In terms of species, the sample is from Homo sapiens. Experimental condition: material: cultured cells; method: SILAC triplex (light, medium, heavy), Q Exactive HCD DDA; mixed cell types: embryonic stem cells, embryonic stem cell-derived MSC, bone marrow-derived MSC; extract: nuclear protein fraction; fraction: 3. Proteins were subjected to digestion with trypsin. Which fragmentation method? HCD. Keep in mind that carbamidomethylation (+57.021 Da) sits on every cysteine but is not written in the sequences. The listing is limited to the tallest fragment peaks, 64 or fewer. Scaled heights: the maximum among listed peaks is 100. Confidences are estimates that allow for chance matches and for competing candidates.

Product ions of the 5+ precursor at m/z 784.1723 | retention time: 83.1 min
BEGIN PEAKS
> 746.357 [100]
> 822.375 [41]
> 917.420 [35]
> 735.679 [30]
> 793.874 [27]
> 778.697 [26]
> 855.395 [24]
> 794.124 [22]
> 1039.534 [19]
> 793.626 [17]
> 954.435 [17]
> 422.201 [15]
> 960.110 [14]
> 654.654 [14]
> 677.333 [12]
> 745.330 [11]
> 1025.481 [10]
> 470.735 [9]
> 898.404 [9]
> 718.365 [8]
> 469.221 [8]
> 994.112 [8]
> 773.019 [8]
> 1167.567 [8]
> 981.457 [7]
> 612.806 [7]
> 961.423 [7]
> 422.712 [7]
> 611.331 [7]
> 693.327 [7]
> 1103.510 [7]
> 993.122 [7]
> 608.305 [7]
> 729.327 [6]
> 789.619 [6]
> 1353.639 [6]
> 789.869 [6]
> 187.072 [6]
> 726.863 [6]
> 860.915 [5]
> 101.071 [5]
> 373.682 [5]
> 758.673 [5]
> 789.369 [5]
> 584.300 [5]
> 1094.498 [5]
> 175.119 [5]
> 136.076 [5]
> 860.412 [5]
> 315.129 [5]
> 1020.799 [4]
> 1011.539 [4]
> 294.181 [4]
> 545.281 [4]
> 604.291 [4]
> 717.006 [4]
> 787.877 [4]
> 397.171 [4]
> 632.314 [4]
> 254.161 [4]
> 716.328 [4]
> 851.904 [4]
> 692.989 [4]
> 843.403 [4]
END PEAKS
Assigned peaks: 101.071 = imm Q | 136.076 = imm Y | 175.119 = y1 | 187.072 = int. GE | 254.161 = b2 | 294.181 = int. PPV | 315.129 = int. QGE | 373.682 = b6²⁺ | 469.221 = y3 | 470.735 = b8²⁺ | 545.281 = b4 | 584.300 = b10²⁺ | 604.291 = b11-NH3²⁺ | 608.305 = int. PPVQGE | 612.806 = b11²⁺ | 632.314 = b5 | 654.654 = y17³⁺ | 677.333 = b12²⁺ | 692.989 = y18³⁺ | 693.327 = y18³⁺ M+1 | 718.365 = b13-NH3²⁺ | 726.863 = b13²⁺ | 729.327 = b6-NH3 | 735.679 = y20³⁺ | 746.357 = b6 | 778.697 = y21³⁺ | 787.877 = y13-NH3²⁺ | 822.375 = y22³⁺ | 843.403 = b7 | 851.904 = y15-NH3²⁺ | 855.395 = y23³⁺ | 860.412 = y15²⁺ | 860.915 = y15²⁺ M+1 | 898.404 = y24³⁺ | 917.420 = y25³⁺ | 960.110 = y26³⁺ | 981.457 = y17²⁺ | 993.122 = y27³⁺ | 1011.539 = a9 | 1025.481 = y28³⁺ | 1039.534 = b9 | 1094.498 = y20-NH3²⁺ | 1353.639 = b12
Candidate: RPQYSNPPVQGEVMEGADNQGAGEQGRPVRQN[Deamidated]MYR [0.40]; or RPQYSNPPVQGEVMEGADNQGAGEQ[Deamidated]GRPVRQNMYR [0.20]; or RPQYSNPPVQGEVMEGADNQGAGEQGRPVRQ[Deamidated]NMYR [0.20]; or RPQYSNPPVQGEVMEGADN[Deamidated]QGAGEQGRPVRQNMYR [0.05]
The site of the modification is ambiguous.
Species: Homo sapiens